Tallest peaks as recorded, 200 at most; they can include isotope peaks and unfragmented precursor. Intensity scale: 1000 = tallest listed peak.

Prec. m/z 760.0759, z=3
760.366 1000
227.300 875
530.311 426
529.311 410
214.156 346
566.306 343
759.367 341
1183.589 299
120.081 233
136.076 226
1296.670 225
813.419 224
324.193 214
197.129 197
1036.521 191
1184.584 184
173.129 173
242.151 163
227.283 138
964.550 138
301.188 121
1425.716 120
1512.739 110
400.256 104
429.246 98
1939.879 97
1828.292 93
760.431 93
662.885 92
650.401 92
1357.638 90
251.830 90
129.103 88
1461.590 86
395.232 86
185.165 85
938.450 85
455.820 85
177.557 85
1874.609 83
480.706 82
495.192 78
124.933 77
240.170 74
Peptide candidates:
* QLVAAGILSELFENNIHQGPK (near certain)
Backbone bonds with an ion: 10 of 20 | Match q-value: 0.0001 | Neutral mass: 2277.206 Da | Residues the ladder does not order: Q1-L2, V3-I7, E13-I16, G19-K21
What each peak is: 214.156 -> a2; 566.306 -> y5; 1183.589 -> y10; 120.081 -> imm. F; 1296.670 -> y11; 813.419 -> y14^2+; 324.193 -> b3-17; 1036.521 -> y9; 1184.584 -> y10 isotope; 242.151 -> b2; 964.550 -> b10-18; 301.188 -> y3; 1425.716 -> y12; 1512.739 -> y13; 429.246 -> y4; 129.103 -> y1-18; 395.232 -> b4-17

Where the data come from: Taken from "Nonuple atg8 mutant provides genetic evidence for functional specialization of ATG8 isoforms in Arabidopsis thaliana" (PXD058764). Organism: Arabidopsis thaliana. Sample details: strain: Col-0; material: seedlings, 7-day-old; extract: streptavidin pull-down of biotinylated proteins, on-bead trypsin digest. Proteins were digested with trypsin. Precursors were fragmented using HCD; instrument: Orbitrap Exploris 480.